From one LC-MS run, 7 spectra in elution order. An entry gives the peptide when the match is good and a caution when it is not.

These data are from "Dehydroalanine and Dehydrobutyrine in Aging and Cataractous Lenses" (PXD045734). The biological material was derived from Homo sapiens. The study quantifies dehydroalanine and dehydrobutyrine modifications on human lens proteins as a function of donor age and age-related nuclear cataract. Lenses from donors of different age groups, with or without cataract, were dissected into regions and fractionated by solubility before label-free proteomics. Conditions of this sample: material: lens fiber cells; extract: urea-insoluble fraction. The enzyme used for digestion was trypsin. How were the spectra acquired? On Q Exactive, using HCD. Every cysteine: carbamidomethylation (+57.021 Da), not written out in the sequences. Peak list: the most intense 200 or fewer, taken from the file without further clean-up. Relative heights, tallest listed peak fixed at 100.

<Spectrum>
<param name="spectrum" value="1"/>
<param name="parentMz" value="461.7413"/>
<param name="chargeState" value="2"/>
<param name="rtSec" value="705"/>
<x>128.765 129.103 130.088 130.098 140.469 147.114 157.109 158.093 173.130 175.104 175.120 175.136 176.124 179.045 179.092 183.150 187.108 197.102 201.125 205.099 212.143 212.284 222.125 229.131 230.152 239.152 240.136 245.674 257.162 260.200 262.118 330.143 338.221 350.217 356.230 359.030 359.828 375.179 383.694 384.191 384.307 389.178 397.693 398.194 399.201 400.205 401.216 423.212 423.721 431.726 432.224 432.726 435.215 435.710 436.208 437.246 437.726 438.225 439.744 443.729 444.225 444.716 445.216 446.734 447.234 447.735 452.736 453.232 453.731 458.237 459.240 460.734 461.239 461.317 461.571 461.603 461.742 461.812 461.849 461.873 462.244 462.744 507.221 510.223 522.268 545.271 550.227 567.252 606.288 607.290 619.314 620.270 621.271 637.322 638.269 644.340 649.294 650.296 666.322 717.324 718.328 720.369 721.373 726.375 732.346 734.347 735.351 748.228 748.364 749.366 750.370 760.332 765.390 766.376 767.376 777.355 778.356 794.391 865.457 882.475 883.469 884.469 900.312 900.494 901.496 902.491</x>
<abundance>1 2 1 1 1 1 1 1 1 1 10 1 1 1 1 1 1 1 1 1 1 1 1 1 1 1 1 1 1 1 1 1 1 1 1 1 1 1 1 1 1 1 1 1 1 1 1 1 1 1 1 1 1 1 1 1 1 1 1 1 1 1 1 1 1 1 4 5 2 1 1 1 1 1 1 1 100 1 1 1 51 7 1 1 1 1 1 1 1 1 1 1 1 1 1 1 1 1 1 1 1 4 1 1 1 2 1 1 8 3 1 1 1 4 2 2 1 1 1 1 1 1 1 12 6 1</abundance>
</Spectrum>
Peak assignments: none
Ranked matches: no peptide assigned

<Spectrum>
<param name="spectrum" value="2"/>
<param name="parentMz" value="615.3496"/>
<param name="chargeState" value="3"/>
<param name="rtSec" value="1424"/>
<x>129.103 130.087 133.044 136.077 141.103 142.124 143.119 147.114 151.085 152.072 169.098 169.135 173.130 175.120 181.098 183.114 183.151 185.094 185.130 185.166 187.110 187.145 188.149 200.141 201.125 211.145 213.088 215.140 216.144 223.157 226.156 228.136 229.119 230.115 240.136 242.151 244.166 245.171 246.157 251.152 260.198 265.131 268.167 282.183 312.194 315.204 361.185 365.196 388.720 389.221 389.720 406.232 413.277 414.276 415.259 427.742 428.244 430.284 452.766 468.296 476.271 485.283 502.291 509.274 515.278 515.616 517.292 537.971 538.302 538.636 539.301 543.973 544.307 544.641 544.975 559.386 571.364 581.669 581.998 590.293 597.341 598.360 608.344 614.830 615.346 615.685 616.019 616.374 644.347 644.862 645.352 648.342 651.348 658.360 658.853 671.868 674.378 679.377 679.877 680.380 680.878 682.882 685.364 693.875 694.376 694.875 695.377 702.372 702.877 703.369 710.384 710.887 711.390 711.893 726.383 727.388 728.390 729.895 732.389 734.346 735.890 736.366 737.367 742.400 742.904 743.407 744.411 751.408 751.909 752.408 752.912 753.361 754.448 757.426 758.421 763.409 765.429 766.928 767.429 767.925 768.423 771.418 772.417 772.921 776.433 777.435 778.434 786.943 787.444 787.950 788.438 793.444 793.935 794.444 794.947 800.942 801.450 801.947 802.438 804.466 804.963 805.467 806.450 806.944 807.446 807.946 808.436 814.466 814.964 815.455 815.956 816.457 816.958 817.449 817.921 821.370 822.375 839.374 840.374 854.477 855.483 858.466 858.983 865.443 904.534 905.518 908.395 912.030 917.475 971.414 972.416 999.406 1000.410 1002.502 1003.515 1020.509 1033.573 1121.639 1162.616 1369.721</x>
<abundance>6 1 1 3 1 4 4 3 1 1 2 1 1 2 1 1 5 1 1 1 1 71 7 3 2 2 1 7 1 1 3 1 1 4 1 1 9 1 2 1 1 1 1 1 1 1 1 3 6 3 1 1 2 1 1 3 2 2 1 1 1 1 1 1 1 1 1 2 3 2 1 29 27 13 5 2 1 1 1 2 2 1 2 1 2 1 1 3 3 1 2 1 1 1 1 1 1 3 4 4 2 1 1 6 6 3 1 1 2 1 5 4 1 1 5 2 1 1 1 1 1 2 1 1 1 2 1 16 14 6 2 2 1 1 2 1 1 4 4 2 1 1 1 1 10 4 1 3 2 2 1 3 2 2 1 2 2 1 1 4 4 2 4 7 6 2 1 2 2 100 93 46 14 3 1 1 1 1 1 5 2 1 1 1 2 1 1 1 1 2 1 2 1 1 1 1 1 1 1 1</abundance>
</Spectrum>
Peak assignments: none
Ranked matches: unassigned

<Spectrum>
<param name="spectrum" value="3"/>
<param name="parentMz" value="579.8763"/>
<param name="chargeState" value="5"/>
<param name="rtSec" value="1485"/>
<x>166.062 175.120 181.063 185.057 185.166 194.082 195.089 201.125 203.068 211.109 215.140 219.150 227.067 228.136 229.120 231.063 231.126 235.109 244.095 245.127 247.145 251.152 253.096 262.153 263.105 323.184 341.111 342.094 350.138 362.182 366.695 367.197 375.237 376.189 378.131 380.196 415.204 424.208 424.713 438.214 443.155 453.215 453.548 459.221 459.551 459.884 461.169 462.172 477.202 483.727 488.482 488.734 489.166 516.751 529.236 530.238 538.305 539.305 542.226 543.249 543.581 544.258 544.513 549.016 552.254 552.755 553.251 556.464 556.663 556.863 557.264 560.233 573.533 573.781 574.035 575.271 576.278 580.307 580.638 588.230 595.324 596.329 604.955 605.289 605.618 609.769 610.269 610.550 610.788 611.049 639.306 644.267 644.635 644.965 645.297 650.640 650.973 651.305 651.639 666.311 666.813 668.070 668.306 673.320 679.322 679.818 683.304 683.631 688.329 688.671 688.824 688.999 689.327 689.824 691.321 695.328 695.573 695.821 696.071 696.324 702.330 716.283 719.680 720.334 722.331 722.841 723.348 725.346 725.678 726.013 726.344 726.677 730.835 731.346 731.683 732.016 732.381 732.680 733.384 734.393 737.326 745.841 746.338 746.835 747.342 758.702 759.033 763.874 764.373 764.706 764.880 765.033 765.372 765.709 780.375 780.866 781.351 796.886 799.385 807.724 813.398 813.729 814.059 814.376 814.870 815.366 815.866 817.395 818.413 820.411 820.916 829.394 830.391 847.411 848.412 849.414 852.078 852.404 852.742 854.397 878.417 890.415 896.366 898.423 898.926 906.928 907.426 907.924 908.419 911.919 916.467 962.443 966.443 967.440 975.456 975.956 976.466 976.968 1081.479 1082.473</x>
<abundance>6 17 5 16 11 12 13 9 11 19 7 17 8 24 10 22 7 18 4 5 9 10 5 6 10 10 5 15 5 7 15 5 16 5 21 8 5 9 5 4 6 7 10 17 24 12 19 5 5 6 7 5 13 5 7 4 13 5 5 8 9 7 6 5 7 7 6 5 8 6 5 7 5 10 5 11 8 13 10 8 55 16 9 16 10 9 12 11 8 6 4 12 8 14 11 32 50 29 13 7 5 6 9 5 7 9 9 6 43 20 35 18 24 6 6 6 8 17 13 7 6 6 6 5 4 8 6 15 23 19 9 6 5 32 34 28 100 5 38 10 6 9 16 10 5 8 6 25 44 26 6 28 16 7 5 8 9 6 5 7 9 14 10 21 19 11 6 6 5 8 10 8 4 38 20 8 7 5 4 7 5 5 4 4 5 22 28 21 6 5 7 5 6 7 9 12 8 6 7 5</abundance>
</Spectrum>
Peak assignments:
- y1, 175.120
- internal HG, 195.089
- internal IS, 201.125
- internal DD-CO, 203.068
- b2-NH3, 211.109
- internal FV-CO, 219.150
- b2, 228.136
- internal VE, 229.120
- internal DD, 231.063
- internal DF-CO, 235.109
- internal QD, 244.095
- y2-NH3, 245.127
- internal FV, 247.145
- internal IH, 251.152
- internal HN(deam), 253.096
- y2, 262.153
- internal DF, 263.105
- internal HGK, 323.184
- internal EIH-H2O, 362.182
- y6^2, 366.695
- y6^2 13C, 367.197
- y3, 375.237
- internal FVE, 376.189
- internal DDF, 378.131
- internal EIH, 380.196
- y7-H2O^2, 415.204
- y7^2, 424.208
- y7^2 13C, 424.713
- internal GKHN(deam), 438.214
- y11^3, 459.221
- y11^3 13C, 459.551
- y11^3 13C2, 459.884
- internal DDFV, 477.202
- internal N(deam)ERQ, 529.236
- internal N(deam)ERQ 13C, 530.238
- y4, 538.305
- y4 13C, 539.305
- y13^3, 543.249
- y13^3 13C, 543.581
- b5-NH3, 588.230
- y5, 595.324
- y5 13C, 596.329
- y15^3, 604.955
- y15^3 13C, 605.289
- y15^3 13C2, 605.618
- y16^3, 650.640
- y16^3 13C, 650.973
- y16^3 13C2, 651.305
- y16^3 13C3, 651.639
- y11-H2O^2, 679.322
- y11-NH3^2, 679.818
- y11^2, 688.329
- y11^2 13C, 688.824
- y11^2 13C2, 689.327
- y11^2 13C3, 689.824
- y18^3, 731.346
- y18^3 13C, 731.683
- y18^3 13C2, 732.016
- y6, 732.381
- y6 13C, 733.384
- y6 13C2, 734.393
- y12-NH3^2, 737.326
- y12^2, 745.841
- y19^3, 764.373
- y19^3 13C, 764.706
- y20^3, 813.398
- y20^3 13C, 813.729
- y20^3 13C2, 814.059
- y13^2, 814.376
- y7-H2O, 829.394
- y7-H2O 13C, 830.391
- y7, 847.411
- y7 13C, 848.412
- y7 13C2, 849.414
- y14^2, 878.417
- y15-NH3^2, 898.423
- y15-NH3^2 13C, 898.926
- y15^2, 906.928
- y15^2 13C, 907.426
- y15^2 13C2, 907.924
- y15^2 13C3, 908.419
- y8, 962.443
- y16-H2O^2, 966.443
- y16^2, 975.456
- y16^2 13C, 975.956
- y16^2 13C2, 976.466
- y16^2 13C3, 976.968
Ranked matches:
* VQDDFVEIHGKHN(deam)ERQDDHGYISR	0.95
* VQDDFVEIHGKHNERQ(deam)DDHGYISR	0.05
Same sequence; the site is what is uncertain.
Monoisotopic mass: 2894.3332 Da; Share of listed intensity explained: 59%; Bond coverage: 18 of 23; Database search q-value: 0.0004; Protein match: Alpha-crystallin A chain (CRYAA, P02489); Residues whose order the peaks leave open: V1-Q2, E7-I8, E14-Q16

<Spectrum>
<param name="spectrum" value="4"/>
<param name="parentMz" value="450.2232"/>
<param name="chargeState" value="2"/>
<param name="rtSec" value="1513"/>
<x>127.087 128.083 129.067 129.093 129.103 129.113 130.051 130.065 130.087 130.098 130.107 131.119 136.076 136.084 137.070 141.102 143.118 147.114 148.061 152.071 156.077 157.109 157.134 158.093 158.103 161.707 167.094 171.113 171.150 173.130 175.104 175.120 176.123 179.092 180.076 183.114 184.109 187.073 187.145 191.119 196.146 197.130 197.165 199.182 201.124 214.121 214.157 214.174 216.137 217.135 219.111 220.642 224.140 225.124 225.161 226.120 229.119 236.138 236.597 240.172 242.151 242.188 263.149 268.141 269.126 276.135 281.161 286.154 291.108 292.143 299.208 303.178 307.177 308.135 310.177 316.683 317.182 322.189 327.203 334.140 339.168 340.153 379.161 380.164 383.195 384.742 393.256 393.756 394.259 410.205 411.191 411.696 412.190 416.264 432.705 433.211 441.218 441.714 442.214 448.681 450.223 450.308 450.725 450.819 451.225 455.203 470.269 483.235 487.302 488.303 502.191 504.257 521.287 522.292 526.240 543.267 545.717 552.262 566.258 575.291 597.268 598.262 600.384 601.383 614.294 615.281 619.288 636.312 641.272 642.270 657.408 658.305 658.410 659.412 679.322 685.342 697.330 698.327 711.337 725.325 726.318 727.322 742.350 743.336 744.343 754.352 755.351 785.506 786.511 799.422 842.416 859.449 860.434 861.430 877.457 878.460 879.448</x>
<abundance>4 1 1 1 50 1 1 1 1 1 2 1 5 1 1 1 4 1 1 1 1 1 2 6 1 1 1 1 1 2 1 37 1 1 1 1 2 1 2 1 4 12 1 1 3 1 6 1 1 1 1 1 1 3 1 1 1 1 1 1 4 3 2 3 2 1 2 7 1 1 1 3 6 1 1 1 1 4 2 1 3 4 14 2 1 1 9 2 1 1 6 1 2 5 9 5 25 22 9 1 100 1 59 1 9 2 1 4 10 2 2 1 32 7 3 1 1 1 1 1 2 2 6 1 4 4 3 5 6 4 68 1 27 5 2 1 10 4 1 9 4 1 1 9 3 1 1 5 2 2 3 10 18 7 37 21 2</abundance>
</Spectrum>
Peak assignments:
- immonium R, 129.113
- y1-H2O, 157.109
- y1-NH3, 158.093
- y1, 175.120
- y1 13C, 176.123
- a2, 214.157
- b2-H2O, 224.140
- b2-NH3, 225.124
- b2, 242.151
- y2-NH3, 286.154
- y2, 303.178
- b3, 379.161
- b3 13C, 380.164
- precursor-H2O^2, 441.218
- precursor-NH3^2, 441.714
- precursor-NH3^2 13C, 442.214
- precursor^2, 450.223
- precursor^2 13C, 450.725
- precursor^2 13C2, 451.225
- y4-NH3, 504.257
- y4, 521.287
- y4 13C, 522.292
- b5, 597.268
- y5-NH3, 641.272
- y5-NH3 13C, 642.270
- a6, 697.330
- a6 13C, 698.327
- b6, 725.325
- y6-NH3, 754.352
- y6-NH3 13C, 755.351
Ranked matches:
* QLDAFQR and a sodium ion in place of a proton (+21.982 Da), position not fixed by the fragments	0.85
Protein match: Filensin (BFSP1, Q12934)

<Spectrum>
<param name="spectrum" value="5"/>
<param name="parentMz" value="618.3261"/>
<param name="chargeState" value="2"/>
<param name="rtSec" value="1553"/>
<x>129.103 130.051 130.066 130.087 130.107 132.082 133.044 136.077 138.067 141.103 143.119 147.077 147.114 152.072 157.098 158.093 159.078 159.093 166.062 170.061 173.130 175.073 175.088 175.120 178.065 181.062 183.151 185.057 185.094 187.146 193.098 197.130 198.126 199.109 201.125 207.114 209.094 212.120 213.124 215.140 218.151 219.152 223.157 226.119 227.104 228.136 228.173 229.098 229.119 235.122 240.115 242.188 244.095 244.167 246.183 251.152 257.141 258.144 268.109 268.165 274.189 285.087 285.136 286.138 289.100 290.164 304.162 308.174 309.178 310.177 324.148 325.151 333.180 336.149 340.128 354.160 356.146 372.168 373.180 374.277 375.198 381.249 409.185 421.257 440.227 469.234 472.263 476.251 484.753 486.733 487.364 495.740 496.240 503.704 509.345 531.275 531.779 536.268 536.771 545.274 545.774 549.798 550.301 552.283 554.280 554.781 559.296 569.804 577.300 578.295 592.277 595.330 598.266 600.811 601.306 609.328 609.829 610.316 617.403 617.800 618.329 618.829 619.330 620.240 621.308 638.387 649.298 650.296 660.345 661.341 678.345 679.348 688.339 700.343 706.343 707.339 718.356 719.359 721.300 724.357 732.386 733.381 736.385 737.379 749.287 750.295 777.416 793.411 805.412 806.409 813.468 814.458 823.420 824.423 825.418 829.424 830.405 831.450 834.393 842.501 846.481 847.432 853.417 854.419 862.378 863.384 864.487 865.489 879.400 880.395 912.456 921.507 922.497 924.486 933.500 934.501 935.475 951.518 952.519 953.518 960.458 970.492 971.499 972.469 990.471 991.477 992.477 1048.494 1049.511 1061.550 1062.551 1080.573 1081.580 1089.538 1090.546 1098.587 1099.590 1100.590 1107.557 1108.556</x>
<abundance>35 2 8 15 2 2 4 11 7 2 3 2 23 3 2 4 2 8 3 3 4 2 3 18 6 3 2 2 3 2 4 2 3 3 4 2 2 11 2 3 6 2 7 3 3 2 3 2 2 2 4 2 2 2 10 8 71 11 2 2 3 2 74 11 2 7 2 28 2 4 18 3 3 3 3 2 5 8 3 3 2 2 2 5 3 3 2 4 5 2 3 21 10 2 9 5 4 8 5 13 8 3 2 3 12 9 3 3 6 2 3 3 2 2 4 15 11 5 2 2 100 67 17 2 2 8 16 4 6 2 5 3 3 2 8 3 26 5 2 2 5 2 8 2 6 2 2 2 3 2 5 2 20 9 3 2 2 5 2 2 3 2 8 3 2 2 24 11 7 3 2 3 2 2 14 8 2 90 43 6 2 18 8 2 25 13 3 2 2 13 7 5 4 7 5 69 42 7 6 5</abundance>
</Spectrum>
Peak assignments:
- y1-H2O, 129.103
- y1-NH3, 130.087
- y1, 147.114
- internal SP-CO, 157.098
- internal SP, 185.094
- internal PE-CO, 199.109
- internal PE-H2O, 209.094
- internal PE, 227.104
- y2-H2O, 228.173
- internal LK, 242.188
- y2, 246.183
- a2, 257.141
- a2 13C, 258.144
- b2, 285.136
- b2 13C, 286.138
- b3-H2O, 354.160
- b3, 372.168
- y3, 374.277
- b8-H2O^2, 486.733
- y4, 487.364
- b8^2, 495.740
- b8^2 13C, 496.240
- b9-H2O^2, 536.268
- b9-H2O^2 13C, 536.771
- b9^2, 545.274
- b9^2 13C, 545.774
- y9^2, 549.798
- y9^2 13C, 550.301
- b5, 598.266
- precursor^2, 618.329
- precursor^2 13C, 618.829
- precursor^2 13C2, 619.330
- y5, 638.387
- a6, 721.300
- b6, 749.287
- b6 13C, 750.295
- y7-H2O, 846.481
- b7, 862.378
- b7 13C, 863.384
- y7, 864.487
- y7 13C, 865.489
- y8-H2O, 933.500
- y8-H2O 13C, 934.501
- y8, 951.518
- y8 13C, 952.519
- y8 13C2, 953.518
- b8-H2O, 972.469
- b8, 990.471
- b8 13C, 991.477
- b8 13C2, 992.477
- a9, 1061.550
- a9 13C, 1062.551
- y9-H2O, 1080.573
- y9-H2O 13C, 1081.580
- b9, 1089.538
- b9 13C, 1090.546
- y9, 1098.587
- y9 13C, 1099.590
- y9 13C2, 1100.590
Ranked matches:
* HFSPEELKVK plus a sodium ion in place of a proton (+21.982 Da), site not determined	0.90
Protein match: Alpha-crystallin B chain (CRYAB, P02511)

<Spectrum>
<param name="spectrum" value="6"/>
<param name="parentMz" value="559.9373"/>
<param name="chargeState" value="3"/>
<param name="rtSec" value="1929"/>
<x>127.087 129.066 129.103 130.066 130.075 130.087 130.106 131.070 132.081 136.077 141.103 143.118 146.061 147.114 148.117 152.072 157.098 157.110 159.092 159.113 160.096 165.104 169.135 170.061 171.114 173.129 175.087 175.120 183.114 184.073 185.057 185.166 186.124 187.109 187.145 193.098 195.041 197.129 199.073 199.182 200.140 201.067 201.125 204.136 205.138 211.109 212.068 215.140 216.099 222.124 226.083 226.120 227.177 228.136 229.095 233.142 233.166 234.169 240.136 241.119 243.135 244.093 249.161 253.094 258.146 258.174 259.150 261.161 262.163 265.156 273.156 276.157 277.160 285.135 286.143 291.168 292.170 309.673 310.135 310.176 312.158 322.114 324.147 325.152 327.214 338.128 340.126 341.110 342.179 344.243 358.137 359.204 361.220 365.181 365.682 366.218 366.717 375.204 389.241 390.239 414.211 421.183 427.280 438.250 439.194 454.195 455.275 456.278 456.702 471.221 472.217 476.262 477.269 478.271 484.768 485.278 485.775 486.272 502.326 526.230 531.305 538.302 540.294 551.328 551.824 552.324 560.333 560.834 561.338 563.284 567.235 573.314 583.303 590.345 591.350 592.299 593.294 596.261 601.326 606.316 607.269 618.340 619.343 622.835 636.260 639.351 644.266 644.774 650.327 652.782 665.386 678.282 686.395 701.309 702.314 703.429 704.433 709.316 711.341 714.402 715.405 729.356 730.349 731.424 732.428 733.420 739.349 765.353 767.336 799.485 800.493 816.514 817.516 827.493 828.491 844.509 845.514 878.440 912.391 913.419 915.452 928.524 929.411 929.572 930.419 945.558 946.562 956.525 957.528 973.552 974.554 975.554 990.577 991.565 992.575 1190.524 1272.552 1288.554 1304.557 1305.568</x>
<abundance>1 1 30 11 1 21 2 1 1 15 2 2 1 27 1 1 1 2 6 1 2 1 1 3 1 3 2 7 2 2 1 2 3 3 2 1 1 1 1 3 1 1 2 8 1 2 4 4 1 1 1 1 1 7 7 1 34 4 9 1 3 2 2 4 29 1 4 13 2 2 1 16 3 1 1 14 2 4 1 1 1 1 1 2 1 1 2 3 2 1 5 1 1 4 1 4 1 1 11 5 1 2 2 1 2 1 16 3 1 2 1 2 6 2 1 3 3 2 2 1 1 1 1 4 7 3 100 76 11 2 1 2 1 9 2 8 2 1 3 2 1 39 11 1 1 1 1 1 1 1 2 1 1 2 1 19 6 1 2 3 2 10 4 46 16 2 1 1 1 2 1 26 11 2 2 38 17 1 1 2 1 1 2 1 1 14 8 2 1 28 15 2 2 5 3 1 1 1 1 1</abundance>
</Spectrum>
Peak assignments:
- y1-H2O, 129.103
- y1-NH3, 130.087
- y1, 147.114
- y1 13C, 148.117
- immonium W, 159.092
- immonium W 13C, 160.096
- y2-H2O, 186.124
- y2-NH3, 187.109
- y2, 204.136
- y2 13C, 205.138
- a2, 233.166
- a2 13C, 234.169
- b2, 261.161
- b2 13C, 262.163
- y3-H2O, 273.156
- y3, 291.168
- y3 13C, 292.170
- internal HDS-H2O, 322.114
- internal HDS, 340.126
- internal INN, 342.179
- internal NNE, 358.137
- y7^2, 365.181
- y7^2 13C, 365.682
- internal FIN, 375.204
- y4, 390.239
- internal HDSV, 439.194
- internal INNE, 471.221
- y5, 477.269
- y5 13C, 478.271
- y6, 592.299
- y11-NH3^2, 644.266
- y11^2, 652.782
- y7-H2O, 711.341
- y7, 729.356
- y8-H2O, 929.411
- y8-H2O 13C, 930.419
- y10, 1190.524
- b10, 1288.554
- y11, 1304.557
- y11 13C, 1305.568
Ranked matches:
* IFINNEW(diox)HDSVSGK	0.80

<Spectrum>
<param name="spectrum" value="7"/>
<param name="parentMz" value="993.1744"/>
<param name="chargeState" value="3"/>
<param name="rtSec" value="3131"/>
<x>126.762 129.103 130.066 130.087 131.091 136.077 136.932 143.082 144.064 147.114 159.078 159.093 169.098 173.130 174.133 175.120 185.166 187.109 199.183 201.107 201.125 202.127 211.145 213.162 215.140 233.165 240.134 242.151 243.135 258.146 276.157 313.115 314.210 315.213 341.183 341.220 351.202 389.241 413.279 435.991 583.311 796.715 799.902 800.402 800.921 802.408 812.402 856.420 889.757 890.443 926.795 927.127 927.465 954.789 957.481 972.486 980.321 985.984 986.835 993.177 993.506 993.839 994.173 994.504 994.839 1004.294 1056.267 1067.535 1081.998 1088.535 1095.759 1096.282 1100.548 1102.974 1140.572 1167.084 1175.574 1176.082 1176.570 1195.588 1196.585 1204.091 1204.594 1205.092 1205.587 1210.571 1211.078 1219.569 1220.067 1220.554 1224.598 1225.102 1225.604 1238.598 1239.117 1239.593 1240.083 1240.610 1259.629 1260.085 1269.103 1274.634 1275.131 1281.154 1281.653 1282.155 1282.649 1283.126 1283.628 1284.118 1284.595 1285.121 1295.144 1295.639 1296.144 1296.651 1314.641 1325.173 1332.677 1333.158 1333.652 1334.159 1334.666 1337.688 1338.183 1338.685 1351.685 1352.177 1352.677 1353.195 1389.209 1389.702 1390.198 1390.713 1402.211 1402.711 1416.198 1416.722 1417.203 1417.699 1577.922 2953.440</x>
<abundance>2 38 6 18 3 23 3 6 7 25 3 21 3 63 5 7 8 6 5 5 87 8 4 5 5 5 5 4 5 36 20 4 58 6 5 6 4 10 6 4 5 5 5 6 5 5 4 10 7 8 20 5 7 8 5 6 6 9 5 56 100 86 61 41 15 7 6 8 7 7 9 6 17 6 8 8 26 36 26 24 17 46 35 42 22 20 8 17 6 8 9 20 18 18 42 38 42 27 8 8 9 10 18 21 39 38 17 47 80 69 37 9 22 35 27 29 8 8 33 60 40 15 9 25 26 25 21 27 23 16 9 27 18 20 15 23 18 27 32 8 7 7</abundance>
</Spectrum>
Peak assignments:
- y1-H2O, 129.103
- y2-NH3^2, 130.066
- y1-NH3, 130.087
- y1-NH3 13C, 131.091
- y1, 147.114
- internal SA, 159.078
- immonium W, 159.093
- internal VS-H2O, 169.098
- a2, 173.130
- a2 13C, 174.133
- internal IV-CO, 185.166
- internal VS, 187.109
- b2, 201.125
- b2 13C, 202.127
- internal IV, 213.162
- internal LE-CO, 215.140
- internal LE, 243.135
- y2-H2O, 258.146
- y2, 276.157
- b3, 314.210
- b3 13C, 315.213
- y3, 389.241
- b4, 413.279
- y13^2, 799.902
- y13^2 13C, 800.402
- precursor^3, 993.177
- precursor^3 13C, 993.506
- precursor^3 13C2, 993.839
- precursor^3 13C3, 994.173
- y19^2, 1175.574
- y19^2 13C, 1176.082
- y20-NH3^2, 1195.588
- y20^2, 1204.091
- y20^2 13C, 1204.594
- y20^2 13C2, 1205.092
- y20^2 13C3, 1205.587
- b22^2, 1238.598
- y21^2, 1239.593
- y22^2, 1283.126
- y22^2 13C, 1283.628
- b23^2, 1295.144
- b23^2 13C, 1295.639
- b23^2 13C2, 1296.144
- b23^2 13C3, 1296.651
- b24^2, 1351.685
- b24^2 13C, 1352.177
- b24^2 13C2, 1352.677
- y24^2, 1389.209
- y24^2 13C, 1389.702
- y24^2 13C2, 1390.198
- b25^2, 1416.198
Ranked matches:
* SIIVSAGPWVAFEQSNFRGEMFILEK with a sodium ion in place of a proton (+21.982 Da) (unlocalised)	0.40